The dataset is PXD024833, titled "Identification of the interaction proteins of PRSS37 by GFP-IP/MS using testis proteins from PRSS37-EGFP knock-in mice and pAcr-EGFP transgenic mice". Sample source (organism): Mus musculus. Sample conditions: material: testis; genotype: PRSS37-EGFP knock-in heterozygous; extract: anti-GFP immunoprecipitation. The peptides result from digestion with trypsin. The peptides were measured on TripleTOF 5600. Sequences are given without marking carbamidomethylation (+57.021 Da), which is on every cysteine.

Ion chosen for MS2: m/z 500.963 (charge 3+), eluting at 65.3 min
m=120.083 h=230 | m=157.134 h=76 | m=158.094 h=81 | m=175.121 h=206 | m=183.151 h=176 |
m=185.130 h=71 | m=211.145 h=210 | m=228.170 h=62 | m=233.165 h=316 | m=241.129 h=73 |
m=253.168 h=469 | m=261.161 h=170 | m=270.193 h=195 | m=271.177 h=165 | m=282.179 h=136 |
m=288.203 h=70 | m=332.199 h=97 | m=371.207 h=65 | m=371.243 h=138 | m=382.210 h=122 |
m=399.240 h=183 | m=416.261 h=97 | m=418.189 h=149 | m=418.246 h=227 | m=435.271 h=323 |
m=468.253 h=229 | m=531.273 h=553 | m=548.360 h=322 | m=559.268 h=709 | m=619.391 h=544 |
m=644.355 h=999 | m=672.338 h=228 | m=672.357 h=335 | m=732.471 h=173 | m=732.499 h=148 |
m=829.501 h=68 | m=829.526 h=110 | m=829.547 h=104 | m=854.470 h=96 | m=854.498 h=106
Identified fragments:
* 644.355 = a5
* 559.268 = b4
* 531.273 = a4
* 619.391 = y5
* 253.168 = b2-NH3
* 672.357 = b5
* 435.271 = y3
* 548.360 = y4
* 233.165 = internal IF-CO
* 120.083 = imm. F
* 468.253 = b8-H2O++
* 418.246 = y3-NH3
* 211.145 = internal LP
* 175.121 = y1
* 270.193 = b2
* 399.240 = b3
* 183.151 = internal LP-CO
* 732.471 = y6
* 261.161 = internal IF
* 271.177 = y2-NH3
* 371.243 = a3
* 282.179 = internal PLA
* 382.210 = b3-NH3
* 829.526 = y7
* 332.199 = internal AIF
* 158.094 = y1-NH3
* 157.134 = internal LA-CO
* 185.130 = internal LA
* 288.203 = y2
Best candidate: LRECLPLAIFLR (0.99)
Elemental formula: C69H117N19O16S; Calculated mass: 1499.8646 Da; Cleavages seen: 10 of 11; Taxon: Mus musculus; Measured neutral mass: 1499.867 Da; Stretches of unproven order: L1-R2